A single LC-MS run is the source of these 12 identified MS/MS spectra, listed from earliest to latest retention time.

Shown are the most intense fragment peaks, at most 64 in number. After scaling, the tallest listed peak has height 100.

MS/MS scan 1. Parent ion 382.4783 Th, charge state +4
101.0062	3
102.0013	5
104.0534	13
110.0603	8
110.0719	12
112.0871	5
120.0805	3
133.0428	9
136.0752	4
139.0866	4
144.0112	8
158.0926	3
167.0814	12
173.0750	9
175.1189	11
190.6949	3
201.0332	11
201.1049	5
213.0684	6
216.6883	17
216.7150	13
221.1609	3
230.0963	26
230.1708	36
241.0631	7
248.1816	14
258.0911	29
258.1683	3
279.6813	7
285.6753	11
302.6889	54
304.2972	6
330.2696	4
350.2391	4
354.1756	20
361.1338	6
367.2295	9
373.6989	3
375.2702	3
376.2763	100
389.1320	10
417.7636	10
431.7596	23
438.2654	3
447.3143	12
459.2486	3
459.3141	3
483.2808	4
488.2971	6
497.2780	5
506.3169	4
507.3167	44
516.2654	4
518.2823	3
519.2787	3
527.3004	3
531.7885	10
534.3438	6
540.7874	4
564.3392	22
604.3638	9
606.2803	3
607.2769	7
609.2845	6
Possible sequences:
#1 [TMT6plex]-HRPLEMSAK[TMT6plex] [98%]
Explained intensity: 33%
Precursor neutral mass: 1525.884 Da
Peaks accounted for:
imm. M: 104.0534
imm. H: 110.0719
imm. R-NH3: 112.0871
cleaved tag: 230.1708
b1: 367.2295
y1: 376.2763
b5²⁺: 431.7596
y2: 447.3143
b6²⁺: 497.2780
b7-H2O²⁺: 531.7885
y3: 534.3438
b7²⁺: 540.7874

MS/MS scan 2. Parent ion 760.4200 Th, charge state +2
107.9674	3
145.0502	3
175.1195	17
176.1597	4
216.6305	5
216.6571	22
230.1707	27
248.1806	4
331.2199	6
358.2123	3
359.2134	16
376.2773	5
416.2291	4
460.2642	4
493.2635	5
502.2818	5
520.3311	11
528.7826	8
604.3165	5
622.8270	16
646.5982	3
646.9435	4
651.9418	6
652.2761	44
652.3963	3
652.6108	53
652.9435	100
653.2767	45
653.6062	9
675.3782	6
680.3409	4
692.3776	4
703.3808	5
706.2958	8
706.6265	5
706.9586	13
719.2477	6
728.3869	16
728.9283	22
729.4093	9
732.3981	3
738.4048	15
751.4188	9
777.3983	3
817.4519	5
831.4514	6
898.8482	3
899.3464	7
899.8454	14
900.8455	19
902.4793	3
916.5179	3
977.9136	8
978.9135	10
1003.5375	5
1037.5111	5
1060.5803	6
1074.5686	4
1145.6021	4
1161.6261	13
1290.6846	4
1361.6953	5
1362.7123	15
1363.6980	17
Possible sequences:
#1 [TMT6plex]-ETGSVQATAATVR [99%]
Explained intensity: 20%
Precursor neutral mass: 1518.825 Da
Peaks accounted for:
y1: 175.1195
cleaved tag: 230.1707
a1: 331.2199
y3-NH3: 358.2123
b1: 359.2134
b2: 460.2642
y10²⁺: 502.2818
b4: 604.3165
b5: 703.3808
p-H2O²⁺: 751.4188
y8: 817.4519
b6: 831.4514
b7: 902.4793
y9: 916.5179
b8: 1003.5375
y11: 1060.5803
b9: 1074.5686
b10: 1145.6021
y12: 1161.6261

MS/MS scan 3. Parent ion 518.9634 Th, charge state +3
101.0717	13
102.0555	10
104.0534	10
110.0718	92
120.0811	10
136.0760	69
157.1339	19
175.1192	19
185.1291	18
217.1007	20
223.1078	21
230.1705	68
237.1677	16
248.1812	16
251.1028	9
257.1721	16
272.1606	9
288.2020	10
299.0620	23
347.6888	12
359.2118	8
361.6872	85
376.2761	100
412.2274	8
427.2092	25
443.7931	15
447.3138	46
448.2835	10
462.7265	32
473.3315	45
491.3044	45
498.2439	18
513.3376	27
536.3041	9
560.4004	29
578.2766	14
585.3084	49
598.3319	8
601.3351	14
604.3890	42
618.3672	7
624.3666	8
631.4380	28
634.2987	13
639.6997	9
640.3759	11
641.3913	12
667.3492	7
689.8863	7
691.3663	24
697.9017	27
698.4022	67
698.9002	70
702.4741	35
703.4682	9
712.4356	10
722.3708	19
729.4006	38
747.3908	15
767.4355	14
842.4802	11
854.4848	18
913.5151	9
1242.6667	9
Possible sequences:
#1 [TMT6plex]-EPEHMAALAK[TMT6plex] [99%]
Explained intensity: 41%
Precursor neutral mass: 1553.868 Da
Peaks accounted for:
imm. E: 102.0555
imm. M: 104.0534
imm. H: 110.0718
cleaved tag: 230.1705
b1: 359.2118
b4²⁺: 361.6872
y1: 376.2761
b5²⁺: 427.2092
y2: 447.3138
b6²⁺: 462.7265
b7²⁺: 498.2439
y3: 560.4004
b3: 585.3084
y4: 631.4380
y5: 702.4741
b4: 722.3708

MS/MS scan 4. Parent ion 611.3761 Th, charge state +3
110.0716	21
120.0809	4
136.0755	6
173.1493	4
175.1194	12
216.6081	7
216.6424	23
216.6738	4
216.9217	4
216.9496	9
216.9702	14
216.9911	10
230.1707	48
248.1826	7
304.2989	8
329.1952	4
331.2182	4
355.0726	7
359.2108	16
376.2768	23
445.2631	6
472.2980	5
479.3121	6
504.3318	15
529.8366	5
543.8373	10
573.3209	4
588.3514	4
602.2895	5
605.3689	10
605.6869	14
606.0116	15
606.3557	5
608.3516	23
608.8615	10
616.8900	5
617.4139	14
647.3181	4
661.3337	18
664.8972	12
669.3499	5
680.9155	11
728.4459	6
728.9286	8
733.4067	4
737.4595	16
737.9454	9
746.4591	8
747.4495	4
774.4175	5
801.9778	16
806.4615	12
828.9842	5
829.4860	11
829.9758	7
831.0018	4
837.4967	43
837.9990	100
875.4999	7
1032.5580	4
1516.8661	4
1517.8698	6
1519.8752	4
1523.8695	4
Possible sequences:
#1 [TMT6plex]-ELQK[TMT6plex]EEIQK[TMT6plex] [99%]
Explained intensity: 34%
Precursor neutral mass: 1831.106 Da
Peaks accounted for:
cleaved tag: 230.1707
a1: 331.2182
b1: 359.2108
y1: 376.2768
b2: 472.2980
b4²⁺: 479.3121
y2: 504.3318
b5²⁺: 543.8373
p-H2O³⁺: 605.3689
b6²⁺: 608.3516
y6²⁺: 616.8900
y3: 617.4139
b7²⁺: 664.8972
y7²⁺: 680.9155
y4-H2O: 728.4459
b8²⁺: 728.9286
y8²⁺: 737.4595
y4: 746.4591
y5: 875.4999

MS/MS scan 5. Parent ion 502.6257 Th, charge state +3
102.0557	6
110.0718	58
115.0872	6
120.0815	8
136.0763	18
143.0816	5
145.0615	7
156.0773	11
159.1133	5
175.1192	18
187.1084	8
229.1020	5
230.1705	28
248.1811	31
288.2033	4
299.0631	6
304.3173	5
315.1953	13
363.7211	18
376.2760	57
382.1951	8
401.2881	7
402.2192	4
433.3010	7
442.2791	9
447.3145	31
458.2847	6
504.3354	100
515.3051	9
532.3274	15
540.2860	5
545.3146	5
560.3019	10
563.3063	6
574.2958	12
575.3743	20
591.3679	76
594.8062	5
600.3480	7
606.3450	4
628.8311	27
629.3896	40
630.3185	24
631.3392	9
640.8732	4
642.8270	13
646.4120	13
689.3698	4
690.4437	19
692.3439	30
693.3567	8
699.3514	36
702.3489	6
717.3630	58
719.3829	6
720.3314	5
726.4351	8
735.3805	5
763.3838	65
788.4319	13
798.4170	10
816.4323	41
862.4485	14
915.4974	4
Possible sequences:
#1 [TMT6plex]-GDIDSVVSGAK[TMT6plex] [99%]
Explained intensity: 44%
Precursor neutral mass: 1504.855 Da
Peaks accounted for:
int. SG: 145.0615
int. SV-CO: 159.1133
int. SV: 187.1084
cleaved tag: 230.1705
y1: 376.2760
b2: 402.2192
y2: 447.3145
y3: 504.3354
b3: 515.3051
y4: 591.3679
a5: 689.3698
b5-H2O: 699.3514
b5: 717.3630
a6: 788.4319
b6-H2O: 798.4170
b6: 816.4323
b7: 915.4974
Probably co-isolated: [TMT6plex]-GFEEAVAAGAK[TMT6plex], 3+, precursor 503.29. Ions: b3 563.3063, y4 575.3743, y5 646.4120, b4 692.3439, b5 763.3838, b6 862.4485

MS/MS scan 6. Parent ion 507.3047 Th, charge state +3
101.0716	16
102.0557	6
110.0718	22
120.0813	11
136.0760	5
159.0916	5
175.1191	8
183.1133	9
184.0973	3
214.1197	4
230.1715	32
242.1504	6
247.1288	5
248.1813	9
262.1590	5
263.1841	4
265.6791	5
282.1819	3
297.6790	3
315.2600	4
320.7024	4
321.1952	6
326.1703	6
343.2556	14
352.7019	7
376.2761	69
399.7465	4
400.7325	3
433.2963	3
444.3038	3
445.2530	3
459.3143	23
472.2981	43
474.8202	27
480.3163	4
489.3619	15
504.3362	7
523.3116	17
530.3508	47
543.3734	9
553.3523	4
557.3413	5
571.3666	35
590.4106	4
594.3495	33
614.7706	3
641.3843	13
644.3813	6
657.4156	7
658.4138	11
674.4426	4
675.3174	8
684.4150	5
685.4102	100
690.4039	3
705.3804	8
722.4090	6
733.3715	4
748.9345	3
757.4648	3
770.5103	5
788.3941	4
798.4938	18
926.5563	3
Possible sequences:
#1 [TMT6plex]-LEVNLQAM[Oxidation]K[TMT6plex] [99%]
Explained intensity: 69%
Precursor neutral mass: 1518.892 Da
Peaks accounted for:
imm. Q: 101.0716
imm. E: 102.0557
int. VN: 214.1197
cleaved tag: 230.1715
int. LQ: 242.1504
y2²⁺: 262.1590
y3-CH4SO²⁺: 265.6791
y3²⁺: 297.6790
a1: 315.2600
b1: 343.2556
y1: 376.2761
a2: 444.3038
y2-CH4SO: 459.3143
b2: 472.2981
y2: 523.3116
y3-CH4SO: 530.3508
a3: 543.3734
b3-H2O: 553.3523
b3: 571.3666
y3: 594.3495
a4: 657.4156
y4-CH4SO: 658.4138
b4: 685.4102
y4-NH3: 705.3804
y4: 722.4090
b5: 798.4938
b6: 926.5563

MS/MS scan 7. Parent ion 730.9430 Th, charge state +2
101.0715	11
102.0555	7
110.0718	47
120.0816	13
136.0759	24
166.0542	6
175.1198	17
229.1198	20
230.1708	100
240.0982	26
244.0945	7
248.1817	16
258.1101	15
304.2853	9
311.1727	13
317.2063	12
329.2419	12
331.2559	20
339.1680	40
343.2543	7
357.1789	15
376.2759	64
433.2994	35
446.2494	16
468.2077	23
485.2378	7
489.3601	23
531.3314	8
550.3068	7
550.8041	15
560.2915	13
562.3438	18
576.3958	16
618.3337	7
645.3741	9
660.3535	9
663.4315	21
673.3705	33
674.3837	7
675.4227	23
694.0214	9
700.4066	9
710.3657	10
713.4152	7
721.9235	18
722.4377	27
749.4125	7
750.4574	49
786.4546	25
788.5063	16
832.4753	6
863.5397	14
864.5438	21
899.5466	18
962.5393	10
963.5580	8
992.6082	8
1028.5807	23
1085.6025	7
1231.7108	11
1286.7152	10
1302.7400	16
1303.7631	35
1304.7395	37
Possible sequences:
#1 [TMT6plex]-SENLLLEGK[TMT6plex] [99%]
Explained intensity: 43%
Precursor neutral mass: 1459.871 Da
Peaks accounted for:
imm. E: 102.0555
cleaved tag: 230.1708
b1: 317.2063
int. ENL-H2O: 339.1680
int. ENL: 357.1789
y1: 376.2759
y2: 433.2994
b2: 446.2494
b3: 560.2915
y3: 562.3438
a4: 645.3741
b4: 673.3705
y4: 675.4227
p-H2O²⁺: 721.9235
p-NH3²⁺: 722.4377
b5: 786.4546
y5: 788.5063
b6: 899.5466
b7: 1028.5807
b8: 1085.6025

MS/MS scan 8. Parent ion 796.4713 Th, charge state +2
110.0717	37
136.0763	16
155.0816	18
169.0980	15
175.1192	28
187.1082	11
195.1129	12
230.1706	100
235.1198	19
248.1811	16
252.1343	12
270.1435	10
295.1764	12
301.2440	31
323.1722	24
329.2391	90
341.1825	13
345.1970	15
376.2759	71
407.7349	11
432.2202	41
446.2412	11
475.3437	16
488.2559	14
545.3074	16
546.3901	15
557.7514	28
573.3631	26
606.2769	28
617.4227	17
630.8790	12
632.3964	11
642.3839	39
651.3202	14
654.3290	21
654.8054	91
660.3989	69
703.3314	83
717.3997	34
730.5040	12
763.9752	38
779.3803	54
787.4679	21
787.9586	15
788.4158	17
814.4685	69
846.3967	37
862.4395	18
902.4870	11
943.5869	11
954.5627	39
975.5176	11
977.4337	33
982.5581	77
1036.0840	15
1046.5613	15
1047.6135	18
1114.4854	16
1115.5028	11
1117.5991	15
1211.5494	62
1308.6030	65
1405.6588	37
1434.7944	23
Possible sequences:
#1 [TMT6plex]-DTVTSELAAVK[TMT6plex] [99%]
Explained intensity: 20%
Precursor neutral mass: 1590.928 Da
Peaks accounted for:
cleaved tag: 230.1706
b1: 345.1970
y1: 376.2759
b2: 446.2412
y2: 475.3437
b3: 545.3074
y3: 546.3901
y4: 617.4227
y5: 730.5040
p-H2O²⁺: 787.4679
p-NH3²⁺: 787.9586
b6: 862.4395
b7: 975.5176
b8: 1046.5613
y8: 1047.6135
b9: 1117.5991
Probably co-isolated: [TMT6plex]-VPFSPGPAPPPHMGELDQER, 3+, precursor 796.41. Ions: y1 175.1192, y3 432.2202, b3 573.3631, b6 814.4685, y7 846.3967, y8 977.4337, b8 982.5581, y10 1211.5494, y11 1308.6030, y12 1405.6588

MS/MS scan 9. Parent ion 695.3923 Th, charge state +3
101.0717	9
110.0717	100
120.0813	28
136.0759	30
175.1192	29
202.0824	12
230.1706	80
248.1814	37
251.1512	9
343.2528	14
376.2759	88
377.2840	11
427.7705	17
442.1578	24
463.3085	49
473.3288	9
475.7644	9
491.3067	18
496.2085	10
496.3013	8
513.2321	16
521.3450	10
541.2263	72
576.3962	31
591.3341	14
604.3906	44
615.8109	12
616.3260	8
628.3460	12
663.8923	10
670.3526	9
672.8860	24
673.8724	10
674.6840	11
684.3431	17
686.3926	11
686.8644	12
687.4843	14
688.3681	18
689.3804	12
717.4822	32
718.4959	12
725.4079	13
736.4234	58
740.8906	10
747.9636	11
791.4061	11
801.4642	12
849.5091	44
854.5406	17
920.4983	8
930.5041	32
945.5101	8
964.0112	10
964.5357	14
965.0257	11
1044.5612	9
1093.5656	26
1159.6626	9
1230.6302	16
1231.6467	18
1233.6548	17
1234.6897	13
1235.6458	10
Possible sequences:
#1 [TMT6plex]-LTEDLEYHHLLDK[TMT6plex] [90%]
Explained intensity: 44%
Precursor neutral mass: 2083.155 Da
Peaks accounted for:
imm. H: 110.0717
imm. Y: 136.0759
cleaved tag: 230.1706
b1: 343.2528
y1: 376.2759
y5²⁺: 427.7705
y2: 491.3067
y6²⁺: 496.3013
y3: 604.3906
b8²⁺: 615.8109
b4-H2O: 670.3526
b9²⁺: 684.3431
b4: 688.3681
p-H2O³⁺: 689.3804
y4: 717.4822
b10²⁺: 740.8906
b5: 801.4642
y5: 854.5406
b6: 930.5041
b7: 1093.5656
b8: 1230.6302

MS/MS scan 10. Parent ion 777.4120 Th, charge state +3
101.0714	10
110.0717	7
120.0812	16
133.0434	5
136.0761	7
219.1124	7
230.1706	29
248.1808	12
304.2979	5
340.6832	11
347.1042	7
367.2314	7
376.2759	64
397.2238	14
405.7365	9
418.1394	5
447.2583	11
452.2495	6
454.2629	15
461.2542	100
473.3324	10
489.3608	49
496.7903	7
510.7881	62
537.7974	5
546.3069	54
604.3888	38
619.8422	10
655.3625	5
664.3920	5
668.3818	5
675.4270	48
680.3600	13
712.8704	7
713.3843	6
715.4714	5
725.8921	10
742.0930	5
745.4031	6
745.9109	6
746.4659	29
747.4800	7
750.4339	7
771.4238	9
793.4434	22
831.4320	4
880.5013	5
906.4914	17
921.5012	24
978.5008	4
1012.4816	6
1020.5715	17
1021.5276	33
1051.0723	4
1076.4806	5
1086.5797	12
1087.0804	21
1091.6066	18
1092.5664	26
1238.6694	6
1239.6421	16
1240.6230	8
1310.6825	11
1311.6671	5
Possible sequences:
#1 [TMT6plex]-HSPELQVAFADC[Carbamidomethyl]AADIK[TMT6plex] [99%]
Explained intensity: 80%
Precursor neutral mass: 2329.214 Da
Peaks accounted for:
imm. Q: 101.0714
imm. H: 110.0717
imm. F: 120.0812
imm. C(cam): 133.0434
int. AF: 219.1124
cleaved tag: 230.1706
b4²⁺: 340.6832
int. ADC[Carbamidomethyl]: 347.1042
b1: 367.2314
y1: 376.2759
b5²⁺: 397.2238
int. ADC[Carbamidomethyl]A: 418.1394
b6-H2O²⁺: 452.2495
b2: 454.2629
b6²⁺: 461.2542
y2: 489.3608
b7²⁺: 510.7881
b8-NH3²⁺: 537.7974
b8²⁺: 546.3069
y3: 604.3888
b9²⁺: 619.8422
b10²⁺: 655.3625
y4: 675.4270
b4: 680.3600
b11²⁺: 712.8704
y5: 746.4659
b5: 793.4434
y6: 906.4914
b6: 921.5012
b7: 1020.5715
y7: 1021.5276
b8: 1091.6066
y8: 1092.5664
b9: 1238.6694
y9: 1239.6421
y10: 1310.6825

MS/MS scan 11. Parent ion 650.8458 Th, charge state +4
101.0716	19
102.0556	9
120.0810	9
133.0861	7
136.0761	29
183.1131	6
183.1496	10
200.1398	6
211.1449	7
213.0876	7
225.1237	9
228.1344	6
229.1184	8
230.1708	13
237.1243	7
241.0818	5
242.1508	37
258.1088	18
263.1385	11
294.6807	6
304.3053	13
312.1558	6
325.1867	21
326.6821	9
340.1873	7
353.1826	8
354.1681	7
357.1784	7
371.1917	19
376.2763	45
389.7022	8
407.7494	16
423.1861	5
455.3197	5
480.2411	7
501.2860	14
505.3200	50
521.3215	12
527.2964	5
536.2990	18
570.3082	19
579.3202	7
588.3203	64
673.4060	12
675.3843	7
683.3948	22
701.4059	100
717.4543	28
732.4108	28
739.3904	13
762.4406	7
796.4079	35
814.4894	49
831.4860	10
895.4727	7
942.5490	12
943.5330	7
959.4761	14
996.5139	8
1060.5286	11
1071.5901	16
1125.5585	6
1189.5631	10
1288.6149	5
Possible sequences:
#1 [TMT6plex]-EAASILQELQVETYGSM[Oxidation]EK[TMT6plex] [99%]
Explained intensity: 73%
Precursor neutral mass: 2599.354 Da
Peaks accounted for:
imm. Q: 101.0716
imm. E: 102.0556
imm. Y: 136.0761
int. QV-CO: 200.1398
int. QV: 228.1344
int. VE: 229.1184
cleaved tag: 230.1708
int. LQ: 242.1508
int. QE: 258.1088
y3-CH4SO²⁺: 294.6807
y3²⁺: 326.6821
int. LQE-H2O: 353.1826
int. QVE: 357.1784
int. LQE: 371.1917
y1: 376.2763
y5-H2O²⁺: 389.7022
y6²⁺: 480.2411
b3: 501.2860
y2: 505.3200
b4-H2O: 570.3082
b4: 588.3203
a5: 673.4060
b5-H2O: 683.3948
b5: 701.4059
y5-CH4SO: 732.4108
y4: 739.3904
y5: 796.4079
b6: 814.4894
y6-CH4SO: 895.4727
b7: 942.5490
y6: 959.4761
y7: 1060.5286
b8: 1071.5901
y8-CH4SO: 1125.5585
y8: 1189.5631

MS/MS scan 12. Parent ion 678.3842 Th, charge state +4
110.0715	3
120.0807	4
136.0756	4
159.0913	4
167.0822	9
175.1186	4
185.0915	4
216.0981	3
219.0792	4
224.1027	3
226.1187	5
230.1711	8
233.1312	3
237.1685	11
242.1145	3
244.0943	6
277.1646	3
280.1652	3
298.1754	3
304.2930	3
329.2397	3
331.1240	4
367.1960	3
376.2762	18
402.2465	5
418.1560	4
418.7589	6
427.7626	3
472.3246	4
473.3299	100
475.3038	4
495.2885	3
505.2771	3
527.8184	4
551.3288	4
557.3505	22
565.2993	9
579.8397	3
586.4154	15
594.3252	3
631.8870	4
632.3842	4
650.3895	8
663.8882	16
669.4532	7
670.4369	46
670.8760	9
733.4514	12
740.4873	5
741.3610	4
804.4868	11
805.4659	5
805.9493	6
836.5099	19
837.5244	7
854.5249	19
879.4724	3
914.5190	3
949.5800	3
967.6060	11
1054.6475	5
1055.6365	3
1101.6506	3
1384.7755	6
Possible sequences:
#1 [TMT6plex]-VLDLPSLSSQDPAGPSLAM[Oxidation]LPK[TMT6plex] [99%]
Explained intensity: 75%
Precursor neutral mass: 2709.508 Da
Peaks accounted for:
int. PS-H2O: 167.0822
int. PS: 185.0915
int. SQ: 216.0981
int. AM[Oxidation]: 219.0792
int. GPS-H2O: 224.1027
int. PAG: 226.1187
cleaved tag: 230.1711
y2²⁺: 237.1685
int. GPS: 242.1145
int. QD: 244.0943
int. LPS-H2O: 280.1652
int. LPS: 298.1754
b1: 329.2397
int. SQD: 331.1240
y1: 376.2762
int. SSQD: 418.1560
y2: 473.3299
y8²⁺: 551.3288
b3: 557.3505
y9²⁺: 579.8397
y3: 586.4154
y11-CH4SO²⁺: 631.8870
y11-CH4SO²⁺ M+1: 632.3842
y11²⁺: 663.8882
y4-CH4SO: 669.4532
b4: 670.4369
y4: 733.4514
y5-CH4SO: 740.4873
y5: 804.4868
b6-H2O: 836.5099
b6: 854.5249
b7: 967.6060
b8: 1054.6475
y8: 1101.6506

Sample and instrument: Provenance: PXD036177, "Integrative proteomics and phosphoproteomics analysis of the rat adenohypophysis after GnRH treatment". Species: Rattus norvegicus. The sample was digested using trypsin. Measured on Q Exactive HF (HCD).